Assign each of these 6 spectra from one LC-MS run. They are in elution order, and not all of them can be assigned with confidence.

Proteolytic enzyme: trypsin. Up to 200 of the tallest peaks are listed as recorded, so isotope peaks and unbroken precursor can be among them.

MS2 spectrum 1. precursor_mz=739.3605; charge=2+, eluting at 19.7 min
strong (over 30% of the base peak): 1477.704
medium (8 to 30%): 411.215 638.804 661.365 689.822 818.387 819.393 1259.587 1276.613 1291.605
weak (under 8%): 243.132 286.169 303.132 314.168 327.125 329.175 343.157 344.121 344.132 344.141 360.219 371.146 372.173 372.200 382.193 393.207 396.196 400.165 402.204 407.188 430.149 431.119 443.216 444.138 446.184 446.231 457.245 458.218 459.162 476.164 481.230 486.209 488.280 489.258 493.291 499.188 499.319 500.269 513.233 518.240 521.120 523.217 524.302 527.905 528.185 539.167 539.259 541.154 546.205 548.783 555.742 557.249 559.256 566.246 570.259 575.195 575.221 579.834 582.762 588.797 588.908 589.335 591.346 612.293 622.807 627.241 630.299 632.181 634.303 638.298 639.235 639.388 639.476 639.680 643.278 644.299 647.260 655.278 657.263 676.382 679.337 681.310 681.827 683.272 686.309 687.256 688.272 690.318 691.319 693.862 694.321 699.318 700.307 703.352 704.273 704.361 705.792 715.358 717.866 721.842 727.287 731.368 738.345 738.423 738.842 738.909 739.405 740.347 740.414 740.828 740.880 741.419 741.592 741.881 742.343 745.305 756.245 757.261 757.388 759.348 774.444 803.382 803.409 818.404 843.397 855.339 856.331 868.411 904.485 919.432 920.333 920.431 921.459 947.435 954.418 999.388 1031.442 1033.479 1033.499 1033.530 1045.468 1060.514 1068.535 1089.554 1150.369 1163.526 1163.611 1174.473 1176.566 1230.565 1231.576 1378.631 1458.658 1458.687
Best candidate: VSDSGEELHIYTK
Probability correct: 0.99
Other possibilities: none
PTMs: none
Calculated mass: 1476.7096 Da
Error: -2.2 ppm
Measured neutral mass: 1476.706 Da
Peak labels:
y3: 411.215
y4: 524.302
y5: 661.365
y6: 774.444
y9: 1089.554
y10: 1176.566
y10^2+: 588.797
y11: 1291.605
y12: 1378.631
y12^2+: 689.822
b5: 446.184
b6: 575.221
b7: 704.273
b9: 954.418
b11: 1230.565
y3-18: 393.207
y12-17^2+: 681.310
parent: 1477.704
y12^2+ isotope: 690.318
b11 isotope: 1231.576

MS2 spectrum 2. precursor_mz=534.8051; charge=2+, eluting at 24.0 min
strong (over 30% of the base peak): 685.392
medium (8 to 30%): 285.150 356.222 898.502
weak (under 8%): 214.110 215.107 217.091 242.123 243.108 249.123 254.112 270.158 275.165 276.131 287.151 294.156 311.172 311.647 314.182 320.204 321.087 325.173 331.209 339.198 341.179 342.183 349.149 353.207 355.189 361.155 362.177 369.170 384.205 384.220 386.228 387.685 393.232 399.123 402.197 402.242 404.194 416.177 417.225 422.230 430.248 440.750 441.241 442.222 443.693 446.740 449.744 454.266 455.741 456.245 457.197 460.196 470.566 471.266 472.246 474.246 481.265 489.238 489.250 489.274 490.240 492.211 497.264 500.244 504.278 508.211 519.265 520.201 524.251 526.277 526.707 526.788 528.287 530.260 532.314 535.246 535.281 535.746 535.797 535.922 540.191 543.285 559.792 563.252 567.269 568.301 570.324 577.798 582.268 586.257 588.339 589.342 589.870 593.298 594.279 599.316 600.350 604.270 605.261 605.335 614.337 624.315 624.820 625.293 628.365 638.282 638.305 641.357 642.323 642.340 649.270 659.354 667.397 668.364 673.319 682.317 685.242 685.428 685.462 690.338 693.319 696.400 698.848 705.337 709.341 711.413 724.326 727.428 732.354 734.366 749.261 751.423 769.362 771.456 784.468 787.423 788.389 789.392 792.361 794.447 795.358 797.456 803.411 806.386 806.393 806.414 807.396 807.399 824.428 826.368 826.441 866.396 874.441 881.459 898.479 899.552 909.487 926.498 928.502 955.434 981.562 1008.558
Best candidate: NLGVTNVPVR
Probability correct: 0.35
Other possibilities: none
Measured neutral mass: 1067.596 Da
Peak labels:
y6: 685.392
y7: 784.468
b3: 285.150
b4: 384.220
b6: 599.316
y6-18: 667.397
y6-17: 668.364
int(NVP): 311.172

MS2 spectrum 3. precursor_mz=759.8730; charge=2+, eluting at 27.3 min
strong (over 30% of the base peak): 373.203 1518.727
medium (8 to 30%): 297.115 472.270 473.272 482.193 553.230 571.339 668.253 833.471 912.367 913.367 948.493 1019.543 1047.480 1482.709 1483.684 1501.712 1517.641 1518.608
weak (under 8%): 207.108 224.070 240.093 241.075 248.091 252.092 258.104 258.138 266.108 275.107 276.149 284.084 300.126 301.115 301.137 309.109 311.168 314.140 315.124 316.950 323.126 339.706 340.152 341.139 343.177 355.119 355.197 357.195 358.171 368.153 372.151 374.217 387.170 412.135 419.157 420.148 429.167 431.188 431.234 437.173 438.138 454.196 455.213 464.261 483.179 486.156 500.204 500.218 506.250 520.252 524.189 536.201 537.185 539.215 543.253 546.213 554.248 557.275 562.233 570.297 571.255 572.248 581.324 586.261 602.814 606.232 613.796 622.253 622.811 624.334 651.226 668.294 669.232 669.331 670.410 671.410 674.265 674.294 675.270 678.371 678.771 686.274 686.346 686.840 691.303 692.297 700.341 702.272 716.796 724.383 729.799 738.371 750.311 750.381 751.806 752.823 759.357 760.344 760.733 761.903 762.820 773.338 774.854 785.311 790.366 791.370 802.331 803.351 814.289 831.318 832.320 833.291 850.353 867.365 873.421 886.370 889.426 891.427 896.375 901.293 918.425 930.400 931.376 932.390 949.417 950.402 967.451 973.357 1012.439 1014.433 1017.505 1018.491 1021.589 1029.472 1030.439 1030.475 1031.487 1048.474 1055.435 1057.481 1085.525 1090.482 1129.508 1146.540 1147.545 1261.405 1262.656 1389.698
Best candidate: EQGANADYVVVPEK
Probability correct: 0.99
Other possibilities: none
PTMs: none
Calculated mass: 1517.7362 Da
Error: -3.1 ppm
Measured neutral mass: 1517.731 Da
Peak labels:
y2: 276.149
y3: 373.203
y4: 472.270
y5: 571.339
y6: 670.410
y7: 833.471
y8: 948.493
y9: 1019.543
y11^2+: 602.814
y13: 1389.698
b2: 258.104
b3: 315.124
b5: 500.204
b6: 571.255
b7: 686.274
b10: 1047.480
b11: 1146.540
y3-18: 355.197
y12-17^2+: 622.811
y13-18^2+: 686.346
y13-17^2+: 686.840
b2-18: 240.093
b3-18: 297.115
b4-18: 368.153
b5-18: 482.193
b5-17: 483.179
b6-18: 553.230
b7-18: 668.253
b7-17: 669.232
b8-18: 831.318
b8-17: 832.320
b9-18: 930.400
b9-17: 931.376
b10-18: 1029.472
b10-17: 1030.439
b11-17: 1129.508
a6: 543.253
parent: 1518.727
int(ANAD): 372.151
y4 isotope: 473.272
y6 isotope: 671.410
b10-18 isotope: 1030.475
b11 isotope: 1147.545

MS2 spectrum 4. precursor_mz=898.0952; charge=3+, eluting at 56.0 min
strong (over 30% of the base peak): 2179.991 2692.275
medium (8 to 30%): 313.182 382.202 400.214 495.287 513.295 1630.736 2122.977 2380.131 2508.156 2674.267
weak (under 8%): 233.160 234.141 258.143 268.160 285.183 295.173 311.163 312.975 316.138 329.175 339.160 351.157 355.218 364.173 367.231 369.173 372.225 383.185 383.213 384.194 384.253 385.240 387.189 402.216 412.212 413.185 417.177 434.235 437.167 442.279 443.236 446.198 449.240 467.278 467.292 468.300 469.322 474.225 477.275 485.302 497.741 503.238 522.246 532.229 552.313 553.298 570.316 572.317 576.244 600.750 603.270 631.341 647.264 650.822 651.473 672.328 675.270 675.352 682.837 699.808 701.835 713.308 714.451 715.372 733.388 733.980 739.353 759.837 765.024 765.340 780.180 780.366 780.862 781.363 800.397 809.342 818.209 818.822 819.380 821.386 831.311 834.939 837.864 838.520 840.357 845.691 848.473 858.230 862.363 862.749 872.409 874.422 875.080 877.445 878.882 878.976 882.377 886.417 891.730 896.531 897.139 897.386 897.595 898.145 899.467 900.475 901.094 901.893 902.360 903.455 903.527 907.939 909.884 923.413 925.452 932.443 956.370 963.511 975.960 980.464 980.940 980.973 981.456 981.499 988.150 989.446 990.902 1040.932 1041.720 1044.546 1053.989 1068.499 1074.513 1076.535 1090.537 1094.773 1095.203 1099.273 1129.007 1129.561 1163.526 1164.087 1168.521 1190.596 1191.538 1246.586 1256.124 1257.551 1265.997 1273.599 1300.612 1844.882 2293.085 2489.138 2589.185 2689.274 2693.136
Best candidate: ALQSIGYDTIASGDSHNDLGMIQASK
Probability correct: 0.99
Other possibilities: none
PTMs: none
Calculated mass: 2691.2810 Da
Error: -6.4 ppm
Measured neutral mass: 2691.264 Da
Peak labels:
y2: 234.141
y10: 1076.535
y12: 1300.612
y12^2+: 650.822
y15^2+: 780.366
y16: 1630.736
y17^2+: 872.409
y18: 1844.882
y19^2+: 980.464
y20: 2122.977
y21: 2179.991
y22: 2293.085
y23: 2380.131
y24: 2508.156
y25^3+: 874.422
b3: 313.182
b4: 400.214
b5: 513.295
b6: 570.316
b7: 733.388
b18^2+: 923.413
b25^2+: 1273.599
y13-17^2+: 699.808
b3-18: 295.173
b4-18: 382.202
b4-17: 383.185
b5-18: 495.287
b6-18: 552.313
b6-17: 553.298
b7-18: 715.372
b9-17: 932.443
b10-18: 1044.546
a4: 372.225
parent: 2692.275
int(SIG): 258.143
int(DLGM): 417.177
int(GYDT): 437.167
y15^2+ isotope: 780.862
y15^2+ 2nd isotope: 781.363
y19^2+ isotope: 980.973

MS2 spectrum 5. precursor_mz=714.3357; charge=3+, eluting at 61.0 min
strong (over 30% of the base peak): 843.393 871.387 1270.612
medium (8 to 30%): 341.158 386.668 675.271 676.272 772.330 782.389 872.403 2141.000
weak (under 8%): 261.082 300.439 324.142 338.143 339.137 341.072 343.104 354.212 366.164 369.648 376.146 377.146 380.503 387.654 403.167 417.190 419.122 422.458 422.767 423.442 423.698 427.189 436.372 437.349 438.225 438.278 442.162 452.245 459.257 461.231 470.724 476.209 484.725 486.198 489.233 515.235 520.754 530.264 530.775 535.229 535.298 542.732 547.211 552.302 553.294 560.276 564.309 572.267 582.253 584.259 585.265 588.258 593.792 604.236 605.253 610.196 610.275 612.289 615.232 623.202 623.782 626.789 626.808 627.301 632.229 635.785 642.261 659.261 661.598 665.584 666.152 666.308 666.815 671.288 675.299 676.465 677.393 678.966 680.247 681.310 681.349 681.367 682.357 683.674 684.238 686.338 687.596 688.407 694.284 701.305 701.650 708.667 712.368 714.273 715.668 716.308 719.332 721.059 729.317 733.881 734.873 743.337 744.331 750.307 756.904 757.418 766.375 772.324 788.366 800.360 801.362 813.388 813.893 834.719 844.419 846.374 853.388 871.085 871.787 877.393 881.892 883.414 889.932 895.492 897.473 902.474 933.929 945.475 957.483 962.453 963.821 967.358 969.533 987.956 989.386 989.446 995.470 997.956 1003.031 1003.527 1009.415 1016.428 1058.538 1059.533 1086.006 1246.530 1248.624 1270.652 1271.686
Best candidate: AGKEEC[Carbamidomethyl]PVPDYLTEYLEK
Probability correct: 0.99
Other possibilities: none
PTMs: carbamidomethylation on C6
Calculated mass: 2140.0034 Da
Error: -8.5 ppm
Measured neutral mass: 2139.985 Da
Peak labels:
y4: 552.302
y5: 681.349
y6: 782.389
y7: 895.492
y8: 1058.538
y10: 1270.612
y12^2+: 733.881
y13^2+: 813.893
b6: 675.271
b6^2+: 338.143
b7: 772.330
b7^2+: 386.668
b8: 871.387
b9^2+: 484.725
b11: 1246.530
b11^2+: 623.782
b17^2+: 997.956
y10-18^2+: 626.808
y10-17^2+: 627.301
y15-18^2+: 933.929
b8-18: 853.388
b8-18^2+: 427.189
b9-17^2+: 476.209
b17-17^2+: 989.446
a7: 744.331
parent-17^3+: 708.667
parent: 2141.000
int(EEC[Carbamidomethyl]): 419.122
int(EC[Carbamidomethyl]PV): 486.198
int(PDYL): 489.233
int(PVPDY): 572.267
b6 isotope: 676.272
y5 isotope: 682.357
y8 isotope: 1059.533

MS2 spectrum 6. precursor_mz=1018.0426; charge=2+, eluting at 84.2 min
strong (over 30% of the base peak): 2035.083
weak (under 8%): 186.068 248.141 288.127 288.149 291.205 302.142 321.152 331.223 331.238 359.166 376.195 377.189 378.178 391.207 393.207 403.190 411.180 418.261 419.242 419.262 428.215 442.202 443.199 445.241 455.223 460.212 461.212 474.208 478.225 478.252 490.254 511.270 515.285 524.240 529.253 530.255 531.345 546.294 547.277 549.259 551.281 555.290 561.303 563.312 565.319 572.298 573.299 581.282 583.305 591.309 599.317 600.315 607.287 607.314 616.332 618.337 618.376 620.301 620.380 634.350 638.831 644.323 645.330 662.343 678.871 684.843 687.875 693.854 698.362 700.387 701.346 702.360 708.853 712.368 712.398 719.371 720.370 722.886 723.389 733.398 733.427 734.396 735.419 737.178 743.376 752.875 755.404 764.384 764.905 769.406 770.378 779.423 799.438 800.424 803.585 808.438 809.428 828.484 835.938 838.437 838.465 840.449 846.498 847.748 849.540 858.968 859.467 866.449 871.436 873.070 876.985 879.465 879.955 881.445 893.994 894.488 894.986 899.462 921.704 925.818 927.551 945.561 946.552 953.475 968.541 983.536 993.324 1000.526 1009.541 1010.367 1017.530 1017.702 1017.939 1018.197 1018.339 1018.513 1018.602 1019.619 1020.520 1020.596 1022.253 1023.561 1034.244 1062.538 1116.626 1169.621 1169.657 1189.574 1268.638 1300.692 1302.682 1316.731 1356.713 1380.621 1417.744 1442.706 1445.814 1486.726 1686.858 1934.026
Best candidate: TFATGIAGFSHVIDSLSAIK
Probability correct: 0.90
Other possibilities: none
PTMs: none
Calculated mass: 2034.0786 Da
Error: -3.9 ppm
Measured neutral mass: 2034.071 Da
Peak labels:
y4: 418.261
y5: 531.345
y6: 618.376
y7: 733.398
y9: 945.561
y11: 1169.657
y14^2+: 722.886
y15^2+: 779.423
y19: 1934.026
b5: 478.225
b6: 591.309
b7: 662.343
b8: 719.371
b10: 953.475
b12: 1189.574
b13: 1302.682
b15^2+: 752.875
y8-18: 828.484
y9-18: 927.551
y13-17: 1356.713
b3-18: 302.142
b4-18: 403.190
b5-18: 460.212
b6-18: 573.299
b8-18: 701.346
b15-18: 1486.726
a6: 563.312
a7: 634.350
b8 isotope: 720.370
y14^2+ isotope: 723.389
y7 isotope: 734.396